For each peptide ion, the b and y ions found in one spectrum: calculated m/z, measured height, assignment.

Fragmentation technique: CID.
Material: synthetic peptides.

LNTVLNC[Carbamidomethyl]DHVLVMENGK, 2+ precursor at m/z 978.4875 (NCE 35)
  pic 318.177 intensité 20 [y3]
  pic 428.250 intensité 10 [b4]
  pic 447.220 intensité 20 [y4]
  pic 578.260 intensité 120 [y5]
  pic 677.329 intensité 80 [y6]
  pic 708.324 intensité 10 [y12++]
  pic 764.866 intensité 60 [y13++]
  pic 790.413 intensité 90 [y7]
  pic 814.400 intensité 50 [y14++]
  pic 815.408 intensité 10 [b7]
  pic 864.924 intensité 50 [y15++]
  pic 889.481 intensité 50 [y8]
  pic 905.435 intensité 20 [b16++]
  pic 921.945 intensité 999 [y16++]
  pic 930.435 intensité 20 [b8]
  pic 1026.540 intensité 60 [y9]
  pic 1067.494 intensité 40 [b9]
  pic 1141.567 intensité 30 [y10]
  pic 1166.562 intensité 80 [b10]
  pic 1279.646 intensité 90 [b11]
  pic 1301.598 intensité 60 [y11]
  pic 1378.715 intensité 170 [b12]
  pic 1415.641 intensité 110 [y12]
  pic 1509.755 intensité 60 [b13]
  pic 1528.725 intensité 70 [y13]
  pic 1638.798 intensité 30 [b14]
  pic 1752.841 intensité 20 [b15]

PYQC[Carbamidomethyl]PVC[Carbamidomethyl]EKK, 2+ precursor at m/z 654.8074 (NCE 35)
  pic 261.123 intensité 230 [b2]
  pic 275.208 intensité 160 [y2]
  pic 380.705 intensité 40 [y6++]
  pic 389.182 intensité 360 [b3]
  pic 404.250 intensité 40 [y3]
  pic 460.720 intensité 20 [y7++]
  pic 524.749 intensité 170 [y8++]
  pic 549.213 intensité 310 [b4]
  pic 564.281 intensité 230 [y4]
  pic 581.755 intensité 20 [b9++]
  pic 606.281 intensité 340 [y9++]
  pic 646.265 intensité 480 [b5]
  pic 663.349 intensité 30 [y5]
  pic 745.334 intensité 140 [b6]
  pic 760.402 intensité 999 [y6]
  pic 905.364 intensité 80 [b7]
  pic 920.433 intensité 909 [y7]
  pic 1034.407 intensité 330 [b8]
  pic 1048.491 intensité 420 [y8]
  pic 1162.502 intensité 200 [b9]
  pic 1211.555 intensité 80 [y9]

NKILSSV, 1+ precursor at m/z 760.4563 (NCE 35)
  pic 243.145 intensité 130 [b2]
  pic 292.150 intensité 30 [y3]
  pic 356.229 intensité 589 [b3]
  pic 405.234 intensité 20 [y4]
  pic 469.313 intensité 999 [b4]
  pic 518.318 intensité 160 [y5]
  pic 556.345 intensité 649 [b5]
  pic 643.377 intensité 839 [b6]
  pic 646.413 intensité 190 [y6]

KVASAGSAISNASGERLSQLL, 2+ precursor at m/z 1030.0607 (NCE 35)
  pic 386.240 intensité 30 [b4]
  pic 457.277 intensité 50 [b5]
  pic 514.298 intensité 40 [b6]
  pic 529.285 intensité 10 [b12++]
  pic 573.361 intensité 20 [y5]
  pic 601.330 intensité 50 [b7]
  pic 672.367 intensité 110 [b8]
  pic 729.462 intensité 230 [y6]
  pic 743.884 intensité 60 [b16++]
  pic 785.452 intensité 300 [b9]
  pic 800.426 intensité 90 [b17++]
  pic 801.926 intensité 10 [y16++]
  pic 837.444 intensité 10 [y17++]
  pic 843.942 intensité 100 [b18++]
  pic 858.504 intensité 50 [y7]
  pic 872.484 intensité 90 [b10]
  pic 880.961 intensité 20 [y18++]
  pic 907.971 intensité 430 [b19++]
  pic 915.526 intensité 250 [y8]
  pic 916.479 intensité 100 [y19++]
  pic 964.513 intensité 819 [b20++]
  pic 966.013 intensité 40 [y20++]
  pic 986.527 intensité 80 [b11]
  pic 1002.558 intensité 360 [y9]
  pic 1057.564 intensité 90 [b12]
  pic 1073.595 intensité 220 [y10]
  pic 1144.596 intensité 100 [b13]
  pic 1187.638 intensité 260 [y11]
  pic 1201.617 intensité 20 [b14]
  pic 1274.670 intensité 999 [y12]
  pic 1330.660 intensité 110 [b15]
  pic 1387.754 intensité 410 [y13]
  pic 1458.791 intensité 190 [y14]
  pic 1486.761 intensité 60 [b16]
  pic 1545.823 intensité 130 [y15]
  pic 1599.845 intensité 30 [b17]
  pic 1602.845 intensité 310 [y16]
  pic 1673.882 intensité 130 [y17]
  pic 1686.877 intensité 30 [b18]
  pic 1760.914 intensité 140 [y18]
  pic 1814.936 intensité 10 [b19]
  pic 1831.951 intensité 100 [y19]
  pic 1931.019 intensité 30 [y20]

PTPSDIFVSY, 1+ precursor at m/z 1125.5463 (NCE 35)
  pic 383.193 intensité 70 [b4]
  pic 498.219 intensité 290 [b5]
  pic 515.250 intensité 50 [y4]
  pic 611.304 intensité 330 [b6]
  pic 628.334 intensité 30 [y5]
  pic 758.372 intensité 390 [b7]
  pic 857.440 intensité 999 [b8]
  pic 927.446 intensité 749 [y8]
  pic 944.472 intensité 989 [b9]
  pic 1028.494 intensité 20 [y9]

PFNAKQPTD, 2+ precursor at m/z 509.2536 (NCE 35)
  pic 235.092 intensité 999 [y2]
  pic 245.128 intensité 106 [b2]
  pic 332.145 intensité 85 [y3]
  pic 359.171 intensité 64 [b3]
  pic 430.208 intensité 64 [b4]
  pic 442.735 intensité 149 [b8++]
  pic 460.204 intensité 42 [y4]
  pic 558.303 intensité 21 [b5]
  pic 588.299 intensité 85 [y5]
  pic 659.336 intensité 85 [y6]
  pic 686.362 intensité 64 [b6]
  pic 773.379 intensité 298 [y7]
  pic 920.447 intensité 21 [y8]